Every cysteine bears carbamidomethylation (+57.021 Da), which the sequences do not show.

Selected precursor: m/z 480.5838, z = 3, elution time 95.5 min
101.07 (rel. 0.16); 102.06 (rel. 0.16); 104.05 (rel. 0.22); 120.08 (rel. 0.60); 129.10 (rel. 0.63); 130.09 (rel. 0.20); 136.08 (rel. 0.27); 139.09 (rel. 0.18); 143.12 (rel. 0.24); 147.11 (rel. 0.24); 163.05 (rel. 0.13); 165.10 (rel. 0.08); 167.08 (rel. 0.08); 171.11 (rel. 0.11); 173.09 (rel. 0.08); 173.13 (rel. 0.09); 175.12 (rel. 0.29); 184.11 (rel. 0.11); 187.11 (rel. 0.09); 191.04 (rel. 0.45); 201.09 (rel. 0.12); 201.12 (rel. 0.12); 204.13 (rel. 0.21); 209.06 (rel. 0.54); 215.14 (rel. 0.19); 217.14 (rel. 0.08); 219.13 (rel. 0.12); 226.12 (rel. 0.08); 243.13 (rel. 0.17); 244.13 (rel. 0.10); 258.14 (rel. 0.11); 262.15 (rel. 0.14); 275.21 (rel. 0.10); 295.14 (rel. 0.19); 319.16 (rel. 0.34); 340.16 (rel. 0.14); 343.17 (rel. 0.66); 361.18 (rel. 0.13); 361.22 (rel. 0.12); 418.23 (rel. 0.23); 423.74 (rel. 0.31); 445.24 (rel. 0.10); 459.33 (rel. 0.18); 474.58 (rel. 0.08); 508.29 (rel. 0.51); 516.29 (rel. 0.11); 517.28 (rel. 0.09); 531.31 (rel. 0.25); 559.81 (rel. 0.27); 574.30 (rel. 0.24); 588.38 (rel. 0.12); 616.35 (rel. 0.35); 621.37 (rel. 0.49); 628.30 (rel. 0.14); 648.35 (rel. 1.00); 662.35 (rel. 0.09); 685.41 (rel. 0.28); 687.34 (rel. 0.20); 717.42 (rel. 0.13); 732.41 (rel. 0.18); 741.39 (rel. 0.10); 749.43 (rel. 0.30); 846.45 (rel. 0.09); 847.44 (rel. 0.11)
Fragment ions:
| m/z | ion |
|---|---|
| 129.10 | y1-H2O |
| 209.06 | b2 |
| 191.04 | b2-H2O |
| 616.35 | y11(2+) |
| 559.81 | y10(2+) |
| 147.11 | y1 |
| 130.09 | y1-NH3 |
| 459.33 | y4 |
| 102.06 | imm E |
| 588.38 | y5 |
| 516.29 | y9(2+) |
| 275.21 | y2 |
| 474.58 | prec-H2O(3+) |
Candidate sequences:
1. EGISKDEAEALKK and a sodium ion in place of a proton (+21.982 Da), position not fixed by the fragments (confidence 90%)
Observed mass: 1438.730 Da

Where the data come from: Recorded for this sample: organism: Synechococcus; treatment: cyanophage infection. Proteins were digested with trypsin. Acquisition details: instrument Q Exactive, fragmentation HCD.